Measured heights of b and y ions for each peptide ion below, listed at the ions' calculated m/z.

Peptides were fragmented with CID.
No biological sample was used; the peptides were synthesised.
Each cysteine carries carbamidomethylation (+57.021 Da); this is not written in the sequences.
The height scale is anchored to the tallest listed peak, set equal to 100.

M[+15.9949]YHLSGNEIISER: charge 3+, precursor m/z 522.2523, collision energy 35
504.278 : 100 y4
391.194 : 37 y3
474.698 : 32 b8²⁺
948.388 : 27 b8
587.782 : 25 b10²⁺
617.362 : 16 y5
531.240 : 13 b9²⁺
309.184 : 7 y5²⁺
1061.472 : 6 b9
252.642 : 5 y4²⁺
631.298 : 4 b11²⁺
304.162 : 4 y2
410.176 : 3 b7²⁺
819.345 : 3 b7
746.404 : 1 y6
705.302 : 1 b6
648.281 : 1 b5
373.706 : 1 y6²⁺
561.249 : 1 b4
175.119 : 1 y1
695.819 : 1 b12²⁺
430.727 : 1 y7²⁺
459.238 : 1 y8²⁺
502.754 : 1 y9²⁺
311.106 : 1 b2
627.826 : 1 y11²⁺
709.357 : 1 y12²⁺
324.644 : 1 b5²⁺
860.447 : 1 y7
448.165 : 1 b3
559.296 : 1 y10²⁺
353.155 : 1 b6²⁺
196.100 : 1 y3²⁺
917.469 : 1 y8
1174.556 : 1 b10

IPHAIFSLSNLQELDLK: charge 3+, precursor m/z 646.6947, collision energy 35
597.338 : 100 b11²⁺
745.409 : 98 y6
617.350 : 52 y5
375.224 : 36 y3
540.795 : 31 b10²⁺
858.493 : 25 y7
530.288 : 23 y9²⁺
532.324 : 23 b5
488.308 : 22 y4
260.197 : 21 y2
972.536 : 21 y8
879.509 : 19 b8
1080.584 : 15 b10
486.772 : 14 y8²⁺
1059.568 : 14 y9
766.425 : 13 b7
483.774 : 12 b9²⁺
429.750 : 12 y7²⁺
440.258 : 11 b8²⁺
966.541 : 10 b9
373.208 : 7 y6²⁺
679.393 : 6 b6
586.830 : 6 y10²⁺
1193.668 : 4 b11
419.240 : 4 b4
703.880 : 3 y12²⁺
383.716 : 3 b7²⁺
630.346 : 3 y11²⁺
760.422 : 1 y13²⁺
348.203 : 1 b3
211.144 : 1 b2
1172.652 : 1 y10
340.200 : 1 b6²⁺
1321.726 : 1 b12
1259.684 : 1 y11
1450.769 : 1 b13
210.124 : 1 b4²⁺
912.996 : 1 y16²⁺

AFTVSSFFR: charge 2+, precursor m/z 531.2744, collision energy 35
843.436 : 100 y7
643.320 : 96 y5
742.388 : 40 y6
556.288 : 30 y4
320.160 : 25 b3
419.229 : 25 b4
219.113 : 23 b2
469.256 : 18 y3
422.222 : 18 y7²⁺
322.164 : 15 y5²⁺
322.187 : 15 y2
506.261 : 13 b5
593.293 : 7 b6
887.430 : 6 b8
740.361 : 6 b7
175.119 : 4 y1
495.756 : 3 y8²⁺
278.648 : 1 y4²⁺

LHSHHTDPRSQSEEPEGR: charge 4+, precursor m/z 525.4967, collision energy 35
636.302 : 100 y11²⁺
414.691 : 30 b7²⁺
616.945 : 20 y16³⁺
458.236 : 19 y4
542.249 : 13 y14³⁺
547.917 : 13 b14³⁺
251.150 : 11 b2
232.140 : 8 y2
504.903 : 8 b13³⁺
821.372 : 8 b14²⁺
229.622 : 7 y4²⁺
623.282 : 7 b16³⁺
424.537 : 6 y11³⁺
812.869 : 5 y14²⁺
587.935 : 5 y15³⁺
756.851 : 4 b13²⁺
744.340 : 4 y13²⁺
662.632 : 3 y17³⁺
587.278 : 3 y5
693.816 : 3 y12²⁺
509.725 : 3 y9²⁺
306.654 : 3 b5²⁺
475.241 : 3 b4
580.268 : 2 b15³⁺
828.375 : 2 b7
361.181 : 2 b9³⁺
361.183 : 2 y3
612.300 : 2 b5
461.889 : 2 b12³⁺
357.178 : 2 b6²⁺
496.562 : 2 y13³⁺
338.182 : 2 b3
716.321 : 1 y6
463.217 : 1 b8²⁺
803.353 : 1 y7
692.329 : 1 b12²⁺
390.192 : 1 b10³⁺
358.664 : 1 y6²⁺
175.119 : 1 y1
432.878 : 1 b11³⁺
642.289 : 1 b17³⁺
392.186 : 1 y10³⁺
713.348 : 1 b6
309.147 : 1 b8³⁺
402.180 : 1 y7²⁺
238.124 : 1 b4²⁺
238.454 : 1 b6³⁺
294.143 : 1 y5²⁺
869.898 : 1 b15²⁺
881.399 : 1 y15²⁺
1018.444 : 1 y9
181.095 : 1 y3²⁺
541.268 : 1 b9²⁺
159.085 : 1 b4³⁺
993.444 : 1 y17²⁺
1174.545 : 1 y10
1271.597 : 1 y11
931.412 : 1 y8
925.427 : 1 b8

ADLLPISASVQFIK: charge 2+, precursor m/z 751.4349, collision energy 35
1089.630 : 100 y10
545.319 : 18 y10²⁺
413.239 : 15 b4
300.155 : 15 b3
601.861 : 10 y11²⁺
879.493 : 9 y8
721.424 : 7 y6
792.461 : 6 y7
1355.757 : 5 b13
623.376 : 5 b6
658.403 : 3 y12²⁺
710.408 : 3 b7
535.324 : 3 y4
781.445 : 3 b8
407.265 : 3 y3
1095.604 : 3 b11
992.578 : 3 y9
634.392 : 2 y5
1202.714 : 2 y11
868.477 : 2 b9
967.546 : 1 b10
510.292 : 1 b5
1242.673 : 1 b12
715.916 : 1 y13²⁺
440.250 : 1 y8²⁺
260.197 : 1 y2
1315.798 : 1 y12

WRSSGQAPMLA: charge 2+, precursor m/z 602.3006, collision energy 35
557.777 : 100 b10²⁺
574.273 : 58 b5
773.369 : 36 b7
431.232 : 24 y4
501.235 : 17 b9²⁺
774.381 : 13 y8
343.188 : 12 b2
502.269 : 11 y5
1001.462 : 10 b9
702.332 : 9 b6
517.252 : 9 b4
509.261 : 8 y10²⁺
630.328 : 3 y6
435.714 : 3 b8²⁺
203.139 : 3 y2
687.349 : 3 y7
430.220 : 2 b3
861.413 : 2 y9
1017.515 : 1 y10
334.180 : 1 y3
870.422 : 1 b8

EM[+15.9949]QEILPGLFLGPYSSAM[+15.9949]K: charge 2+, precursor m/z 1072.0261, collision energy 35
1383.698 : 100 y13
1496.782 : 18 y14
760.355 : 18 b6
856.387 : 16 y8
1116.539 : 16 y10
1287.665 : 11 b11
1027.513 : 10 b9
969.471 : 9 y9
857.407 : 7 b7
647.271 : 6 b5
799.365 : 5 y7
1174.581 : 5 b10
1609.866 : 3 y15
1344.687 : 3 b12
1286.645 : 2 y12
1229.623 : 2 y11
534.186 : 2 b4
405.144 : 2 b3
452.217 : 2 y4
692.352 : 1 y13²⁺
539.249 : 1 y5
914.429 : 1 b8
1604.803 : 1 b14
933.987 : 1 y17²⁺
1738.908 : 1 y16
1691.835 : 1 b15
1849.904 : 1 b17
485.239 : 1 y9²⁺
1996.939 : 1 b18
1778.867 : 1 b16
558.773 : 1 y10²⁺
365.185 : 1 y3
615.315 : 1 y11²⁺
1866.967 : 1 y17
748.895 : 1 y14²⁺
702.313 : 1 y6
805.437 : 1 y15²⁺
1007.505 : 1 y18²⁺
1441.740 : 1 b13

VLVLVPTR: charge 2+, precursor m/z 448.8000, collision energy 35
684.440 : 100 y6
585.372 : 64 y5
213.160 : 55 b2
373.219 : 51 y3
472.288 : 49 y4
524.381 : 44 b5
425.312 : 36 b4
312.228 : 36 b3
342.724 : 17 y6²⁺
276.167 : 9 y2
399.266 : 2 y7²⁺
175.119 : 2 y1
797.524 : 1 y7
722.481 : 1 b7
621.433 : 1 b6

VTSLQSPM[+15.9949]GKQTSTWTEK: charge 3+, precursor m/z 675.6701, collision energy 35
912.943 : 100 y16²⁺
812.885 : 32 y14²⁺
748.856 : 30 y13²⁺
963.467 : 18 y17²⁺
664.330 : 18 y5
705.340 : 14 y12²⁺
869.427 : 11 y15²⁺
751.362 : 6 y6
637.824 : 5 b12²⁺
852.410 : 5 y7
529.298 : 5 b5
587.300 : 4 b11²⁺
583.296 : 3 y10²⁺
616.330 : 3 b6
980.468 : 2 y8
201.123 : 2 b2
401.239 : 2 b4
554.785 : 2 y9²⁺
860.418 : 2 b8
731.864 : 1 b14²⁺
875.427 : 1 b16²⁺
288.155 : 1 b3
523.271 : 1 b10²⁺
1045.535 : 1 b10
917.440 : 1 b9
377.203 : 1 y3
824.904 : 1 b15²⁺
563.282 : 1 y4
939.949 : 1 b17²⁺
282.145 : 1 y4²⁺
276.155 : 1 y2
1108.563 : 1 y9
376.185 : 1 y6²⁺
1173.593 : 1 b11
426.709 : 1 y7²⁺
1165.585 : 1 y10
681.340 : 1 b13²⁺
1274.641 : 1 b12
1409.673 : 1 y12
1496.705 : 1 y13

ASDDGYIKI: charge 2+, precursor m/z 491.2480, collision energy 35
722.299 : 100 b7
850.394 : 89 b8
260.197 : 60 y2
823.420 : 49 y7
425.701 : 49 b8²⁺
593.366 : 19 y5
373.281 : 19 y3
609.215 : 18 b6
389.130 : 17 b4
708.393 : 17 y6
159.076 : 11 b2
910.452 : 9 y8
536.344 : 6 y4
455.729 : 6 y8²⁺
412.213 : 4 y7²⁺
274.103 : 4 b3
446.152 : 4 b5
297.186 : 1 y5²⁺

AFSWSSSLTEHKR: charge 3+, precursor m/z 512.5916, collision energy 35
659.331 : 100 y11²⁺
615.815 : 17 y10²⁺
492.224 : 16 b4
219.113 : 14 b2
522.775 : 8 y9²⁺
479.259 : 8 y8²⁺
440.273 : 6 y3
306.145 : 4 b3
175.119 : 3 y1
617.280 : 3 b11²⁺
220.640 : 2 y3²⁺
681.328 : 2 b12²⁺
285.161 : 2 y4²⁺
579.256 : 2 b5
303.214 : 2 y2
732.865 : 1 y12²⁺
753.320 : 1 b7
670.363 : 1 y5
569.315 : 1 y4
666.288 : 1 b6
783.447 : 1 y6
152.111 : 1 y2²⁺
870.479 : 1 y7
866.404 : 1 b8
967.452 : 1 b9
1044.543 : 1 y9

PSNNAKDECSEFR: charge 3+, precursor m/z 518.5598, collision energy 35
685.294 : 100 y11²⁺
728.810 : 91 y12²⁺
322.187 : 47 y2
538.262 : 23 y4
698.293 : 22 y5
628.272 : 20 y10²⁺
942.362 : 16 y7
616.746 : 15 b11²⁺
484.215 : 12 b5
364.172 : 11 b7²⁺
827.335 : 11 y6
571.251 : 11 y9²⁺
535.732 : 9 y8²⁺
451.230 : 8 y3
428.693 : 7 b8²⁺
185.092 : 6 b2
413.178 : 6 b4
612.310 : 5 b6
349.650 : 4 y5²⁺
690.280 : 3 b12²⁺
471.685 : 3 y7²⁺
1070.457 : 3 y8
508.709 : 3 b9²⁺
299.135 : 2 b3
175.119 : 2 y1
727.337 : 2 b7
856.380 : 1 b8
552.225 : 1 b10²⁺
1141.494 : 1 y9
269.635 : 1 y4²⁺
226.119 : 1 y3²⁺
1016.410 : 1 b9
1255.537 : 1 y10
1103.442 : 1 b10